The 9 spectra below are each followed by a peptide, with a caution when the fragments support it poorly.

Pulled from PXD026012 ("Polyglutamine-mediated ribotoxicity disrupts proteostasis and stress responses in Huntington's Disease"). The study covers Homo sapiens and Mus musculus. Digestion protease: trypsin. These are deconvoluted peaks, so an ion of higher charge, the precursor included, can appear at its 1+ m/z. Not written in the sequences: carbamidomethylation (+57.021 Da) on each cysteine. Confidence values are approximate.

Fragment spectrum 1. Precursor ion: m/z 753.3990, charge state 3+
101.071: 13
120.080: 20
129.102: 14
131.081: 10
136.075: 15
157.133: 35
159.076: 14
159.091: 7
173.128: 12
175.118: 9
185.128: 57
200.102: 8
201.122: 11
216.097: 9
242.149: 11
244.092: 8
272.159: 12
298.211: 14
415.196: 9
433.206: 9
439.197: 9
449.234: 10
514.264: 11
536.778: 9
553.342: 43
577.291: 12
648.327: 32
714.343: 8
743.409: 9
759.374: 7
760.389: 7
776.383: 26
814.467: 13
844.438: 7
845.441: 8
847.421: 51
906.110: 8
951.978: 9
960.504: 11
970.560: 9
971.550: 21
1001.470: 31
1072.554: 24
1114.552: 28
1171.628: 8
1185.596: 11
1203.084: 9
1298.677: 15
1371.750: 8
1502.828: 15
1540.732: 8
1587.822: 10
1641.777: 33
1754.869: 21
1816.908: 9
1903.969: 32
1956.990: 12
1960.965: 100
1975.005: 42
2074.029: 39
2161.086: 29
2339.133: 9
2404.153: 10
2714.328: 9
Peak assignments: 101.071 -> imm. Q, 129.102 -> y1-18, 136.075 -> imm. Y, 157.133 -> a2, 185.128 -> b2, 216.097 -> internal-GTG, 298.211 -> b3, 449.234 -> y5, 577.291 -> y6, 648.327 -> y7, 776.383 -> y8, 847.421 -> y9, 960.504 -> y10, 1298.677 -> b11, 1960.965 -> y18, 2074.029 -> y19
Sequence: AILPCIK[Crotonyl]GYDVIAQAQSGTGK
Probability: 0.25
Other candidates: AIIPCIK[Crotonyl]GYDVIAQAQSGTGK (prob. 0.10); other (prob. 0.65)
The sequence fits with Ile and with Leu.
Observed mass: 2257.175 Da

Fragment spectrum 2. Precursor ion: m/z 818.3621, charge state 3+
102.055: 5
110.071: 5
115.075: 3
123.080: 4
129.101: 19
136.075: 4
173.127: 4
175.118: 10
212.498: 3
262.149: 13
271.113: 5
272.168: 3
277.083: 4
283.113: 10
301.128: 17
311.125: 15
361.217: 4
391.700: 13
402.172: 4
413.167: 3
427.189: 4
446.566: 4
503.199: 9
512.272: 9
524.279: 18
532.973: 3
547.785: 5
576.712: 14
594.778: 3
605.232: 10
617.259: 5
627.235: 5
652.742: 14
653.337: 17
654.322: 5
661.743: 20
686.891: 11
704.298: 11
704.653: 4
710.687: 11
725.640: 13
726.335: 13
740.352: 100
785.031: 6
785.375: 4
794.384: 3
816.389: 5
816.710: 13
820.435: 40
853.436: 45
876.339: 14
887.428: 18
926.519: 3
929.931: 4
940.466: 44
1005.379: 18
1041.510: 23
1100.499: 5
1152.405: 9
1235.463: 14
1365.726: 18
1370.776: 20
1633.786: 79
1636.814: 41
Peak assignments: 102.055 -> imm. E, 110.071 -> imm. H, 129.101 -> y1-18, 136.075 -> imm. Y, 283.113 -> b2-18, 301.128 -> b2, 402.172 -> b3, 503.199 -> b9^2, 547.785 -> y9-18^2, 576.712 -> b10^2, 617.259 -> b5, 627.235 -> b11^2, 661.743 -> b12-18^2, 704.298 -> b6, 876.339 -> b8, 1005.379 -> b9, 1152.405 -> b10, 1235.463 -> b11-18
Sequence: YHTSQSGDEM[Oxidation]TSLSEYVSRMK at M+1
Probability: 0.60
Other candidates: other (prob. 0.40)
Observed mass: 2452.064 Da (M+1 peak)

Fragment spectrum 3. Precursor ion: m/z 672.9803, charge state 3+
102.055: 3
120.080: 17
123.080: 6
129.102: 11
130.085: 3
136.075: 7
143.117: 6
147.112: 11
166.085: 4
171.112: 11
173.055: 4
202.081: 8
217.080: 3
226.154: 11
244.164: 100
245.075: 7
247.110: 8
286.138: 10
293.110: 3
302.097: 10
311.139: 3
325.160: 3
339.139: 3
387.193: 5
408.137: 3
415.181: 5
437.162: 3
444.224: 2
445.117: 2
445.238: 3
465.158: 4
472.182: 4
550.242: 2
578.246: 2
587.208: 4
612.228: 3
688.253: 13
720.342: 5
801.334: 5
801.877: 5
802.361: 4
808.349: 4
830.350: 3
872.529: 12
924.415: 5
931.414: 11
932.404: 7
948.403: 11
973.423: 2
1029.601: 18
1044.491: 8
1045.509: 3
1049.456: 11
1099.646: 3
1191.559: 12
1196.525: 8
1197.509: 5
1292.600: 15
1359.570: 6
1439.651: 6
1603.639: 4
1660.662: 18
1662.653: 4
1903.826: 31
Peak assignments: 102.055 -> imm. E, 120.080 -> imm. F, 129.102 -> y1-18, 130.085 -> y1-17, 136.075 -> imm. Y, 143.117 -> a2, 147.112 -> y1, 171.112 -> b2, 173.055 -> internal-GD, 217.080 -> internal-TD, 226.154 -> y2-18, 244.164 -> y2, 245.075 -> internal-DE, 286.138 -> b3, 293.110 -> internal-EY, 302.097 -> internal-GDE, 311.139 -> internal-YF, 408.137 -> internal-DEY, 415.181 -> b4, 465.158 -> internal-GDEY, 472.182 -> internal-DCK[Crotonyl], 578.246 -> b5, 587.208 -> internal-DCK[Crotonyl]D, 720.342 -> y11^2, 801.877 -> y12^2, 808.349 -> b7-18, 931.414 -> y7, 973.423 -> b8, 1044.491 -> y8, 1191.559 -> y9, 1292.600 -> y10, 1903.826 -> y15
Sequence: IGDEYFTFITDCK[Crotonyl]DPK
Probability: 0.75
Other candidates: other (prob. 0.25)
Observed mass: 2015.919 Da

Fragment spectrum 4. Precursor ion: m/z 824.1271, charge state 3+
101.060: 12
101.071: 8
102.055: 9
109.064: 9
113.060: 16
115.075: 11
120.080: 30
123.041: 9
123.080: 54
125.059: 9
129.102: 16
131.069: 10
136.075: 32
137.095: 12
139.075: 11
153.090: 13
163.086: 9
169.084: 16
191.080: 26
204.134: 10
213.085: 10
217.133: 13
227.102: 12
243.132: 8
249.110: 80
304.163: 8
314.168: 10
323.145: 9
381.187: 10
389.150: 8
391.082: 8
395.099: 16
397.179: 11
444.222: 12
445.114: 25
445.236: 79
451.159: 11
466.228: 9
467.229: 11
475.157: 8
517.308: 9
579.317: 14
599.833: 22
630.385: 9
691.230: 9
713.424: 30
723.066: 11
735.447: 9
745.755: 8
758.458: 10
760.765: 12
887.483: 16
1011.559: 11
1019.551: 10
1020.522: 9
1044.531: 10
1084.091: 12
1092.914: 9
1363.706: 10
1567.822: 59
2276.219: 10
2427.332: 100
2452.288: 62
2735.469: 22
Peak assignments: 101.071 -> imm. Q, 102.055 -> imm. E, 120.080 -> imm. F, 129.102 -> y1-18, 163.086 -> a1, 191.080 -> b1, 204.134 -> y2, 304.163 -> b2, 466.228 -> b7^2, 517.308 -> y5, 579.317 -> b9^2, 630.385 -> y6, 723.066 -> y19^3, 758.458 -> y7, 760.765 -> y20^3, 887.483 -> y8, 1044.531 -> b8, 1084.091 -> y19^2
Sequence: [Carbamyl]-FLEQQNKILLAELEQLKGQGK
Probability: 0.35
Other candidates: other (prob. 0.65)
Observed mass: 2469.359 Da

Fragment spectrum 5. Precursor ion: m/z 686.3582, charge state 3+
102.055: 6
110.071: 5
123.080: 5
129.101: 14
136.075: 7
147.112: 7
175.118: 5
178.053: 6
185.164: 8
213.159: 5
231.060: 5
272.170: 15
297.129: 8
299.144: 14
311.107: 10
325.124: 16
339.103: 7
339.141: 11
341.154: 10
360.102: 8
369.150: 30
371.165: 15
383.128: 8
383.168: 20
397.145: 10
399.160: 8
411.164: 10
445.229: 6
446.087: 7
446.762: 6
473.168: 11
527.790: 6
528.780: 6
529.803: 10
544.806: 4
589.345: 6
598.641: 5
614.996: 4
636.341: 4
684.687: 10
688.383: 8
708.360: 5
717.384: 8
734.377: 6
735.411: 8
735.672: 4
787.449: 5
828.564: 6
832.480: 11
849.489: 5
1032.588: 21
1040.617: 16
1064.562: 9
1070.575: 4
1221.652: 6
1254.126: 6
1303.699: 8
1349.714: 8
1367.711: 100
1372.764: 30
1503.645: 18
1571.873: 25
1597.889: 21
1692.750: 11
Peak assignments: 102.055 -> imm. E, 110.071 -> imm. H, 129.101 -> y1-18, 136.075 -> imm. Y, 147.112 -> y1, 231.060 -> b2, 360.102 -> b3, 636.341 -> y11^2, 735.411 -> y13^2, 1597.889 -> y14
Sequence: DDEVQVVRGHYKGQQIGK at M+1
Probability: 0.85
Other candidates: other (prob. 0.15)
Mods: none
Theoretical neutral mass: 2055.0498 Da
Bond coverage: 6 of 17
Observed mass: 2056.053 Da (M+1 peak)

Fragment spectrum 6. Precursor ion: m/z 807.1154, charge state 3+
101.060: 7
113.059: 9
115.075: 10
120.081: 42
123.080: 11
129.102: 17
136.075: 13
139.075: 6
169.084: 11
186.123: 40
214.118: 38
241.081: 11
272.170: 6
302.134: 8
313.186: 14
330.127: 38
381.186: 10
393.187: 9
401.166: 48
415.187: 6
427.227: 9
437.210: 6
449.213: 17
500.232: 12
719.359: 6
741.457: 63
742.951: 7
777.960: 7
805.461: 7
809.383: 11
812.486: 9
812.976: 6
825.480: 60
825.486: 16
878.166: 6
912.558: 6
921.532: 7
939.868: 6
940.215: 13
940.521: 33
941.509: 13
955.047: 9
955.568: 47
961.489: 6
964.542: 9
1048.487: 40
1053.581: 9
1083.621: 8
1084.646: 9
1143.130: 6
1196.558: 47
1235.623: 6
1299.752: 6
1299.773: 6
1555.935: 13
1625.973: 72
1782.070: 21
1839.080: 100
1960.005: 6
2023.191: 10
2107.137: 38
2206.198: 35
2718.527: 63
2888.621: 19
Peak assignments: 186.123 -> a2, 214.118 -> b2, 272.170 -> y2, 313.186 -> b3, 825.480 -> y7, 961.489 -> b17^2, 1053.581 -> y9, 1235.623 -> b11-18, 2107.137 -> y18, 2206.198 -> y19
Sequence: NVVAECLGK[Crotonyl]LTLIDPETLLPR
Probability: 0.30
Other candidates: other (prob. 0.70)
Observed mass: 2418.324 Da

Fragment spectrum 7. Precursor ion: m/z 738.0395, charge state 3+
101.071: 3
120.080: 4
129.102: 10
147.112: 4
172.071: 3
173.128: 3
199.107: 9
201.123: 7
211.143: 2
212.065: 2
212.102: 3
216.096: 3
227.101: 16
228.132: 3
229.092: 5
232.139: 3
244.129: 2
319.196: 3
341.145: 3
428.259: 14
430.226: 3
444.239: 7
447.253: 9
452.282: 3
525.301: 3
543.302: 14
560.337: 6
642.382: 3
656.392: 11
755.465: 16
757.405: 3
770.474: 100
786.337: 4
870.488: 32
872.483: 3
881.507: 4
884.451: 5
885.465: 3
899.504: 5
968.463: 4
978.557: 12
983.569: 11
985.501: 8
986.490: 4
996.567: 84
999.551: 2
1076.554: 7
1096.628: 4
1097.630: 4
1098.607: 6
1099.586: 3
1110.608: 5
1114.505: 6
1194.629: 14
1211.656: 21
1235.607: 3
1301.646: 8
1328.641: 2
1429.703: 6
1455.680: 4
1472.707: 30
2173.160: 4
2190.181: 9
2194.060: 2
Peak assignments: 101.071 -> imm. Q, 232.139 -> y2, 428.259 -> y4, 786.337 -> b7, 884.451 -> y8, 968.463 -> y9-17, 985.501 -> y9, 1114.505 -> b10, 1328.641 -> b12
Sequence: K[Crotonyl]ACADATLSQITNNIDPVGR
Probability: 0.35
Other candidates: other (prob. 0.65)
Observed mass: 2211.097 Da

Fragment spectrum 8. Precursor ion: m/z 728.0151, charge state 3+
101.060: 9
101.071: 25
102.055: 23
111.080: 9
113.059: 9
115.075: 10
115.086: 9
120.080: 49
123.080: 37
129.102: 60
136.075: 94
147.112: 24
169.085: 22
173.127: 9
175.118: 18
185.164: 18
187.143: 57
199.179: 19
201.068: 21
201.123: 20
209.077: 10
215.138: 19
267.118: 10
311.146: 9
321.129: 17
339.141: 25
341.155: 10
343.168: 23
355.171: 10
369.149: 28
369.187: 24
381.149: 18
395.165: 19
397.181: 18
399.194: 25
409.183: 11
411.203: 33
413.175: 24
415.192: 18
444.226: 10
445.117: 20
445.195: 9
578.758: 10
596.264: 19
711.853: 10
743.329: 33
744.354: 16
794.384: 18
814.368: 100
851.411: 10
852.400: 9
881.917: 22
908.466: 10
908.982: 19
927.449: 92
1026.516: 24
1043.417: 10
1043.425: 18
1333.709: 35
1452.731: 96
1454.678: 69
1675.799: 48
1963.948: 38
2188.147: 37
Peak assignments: 101.071 -> imm. Q, 102.055 -> a1, 120.080 -> imm. F, 136.075 -> imm. Y, 175.118 -> y1, 321.129 -> b5-17^2, 415.192 -> y3-18, 578.758 -> b9^2, 596.264 -> y4, 743.329 -> y5, 814.368 -> y6, 927.449 -> y7, 1026.516 -> y8, 1043.425 -> b8, 1963.948 -> y15-18
Sequence: EANM[Oxidation]K[Crotonyl]CPQIVIAFYEER
Probability: 0.30
Other candidates: other (prob. 0.70)
Observed mass: 2181.023 Da

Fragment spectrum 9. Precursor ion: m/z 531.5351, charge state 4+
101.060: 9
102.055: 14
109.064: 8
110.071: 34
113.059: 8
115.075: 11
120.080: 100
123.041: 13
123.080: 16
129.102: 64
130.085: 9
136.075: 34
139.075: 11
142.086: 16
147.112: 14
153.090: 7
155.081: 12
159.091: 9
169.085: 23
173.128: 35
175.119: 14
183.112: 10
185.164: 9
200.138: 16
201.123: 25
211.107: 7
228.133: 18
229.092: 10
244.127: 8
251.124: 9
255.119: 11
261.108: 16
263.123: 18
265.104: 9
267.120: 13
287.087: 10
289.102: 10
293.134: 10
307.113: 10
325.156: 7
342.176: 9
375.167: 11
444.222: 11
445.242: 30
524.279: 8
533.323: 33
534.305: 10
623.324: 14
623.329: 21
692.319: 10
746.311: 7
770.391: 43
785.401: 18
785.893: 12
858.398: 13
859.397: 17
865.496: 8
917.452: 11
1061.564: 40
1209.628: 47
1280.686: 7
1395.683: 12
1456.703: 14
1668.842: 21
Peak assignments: 120.080 -> imm. F, 129.102 -> y1-18, 130.085 -> y1-17, 136.075 -> imm. Y, 147.112 -> y1, 200.138 -> a2, 211.107 -> b2-17, 228.133 -> b2, 342.176 -> b3, 785.401 -> y12^2, 1456.703 -> y11, 1668.842 -> y13
Sequence: LNNLVLFDKATYDK[Crotonyl]LCK
Probability: 0.25
Other candidates: LNNLVLFDK[Crotonyl]ATYDKLCK (prob. 0.10); other (prob. 0.65)
The fragments leave the site open.
Observed mass: 2122.111 Da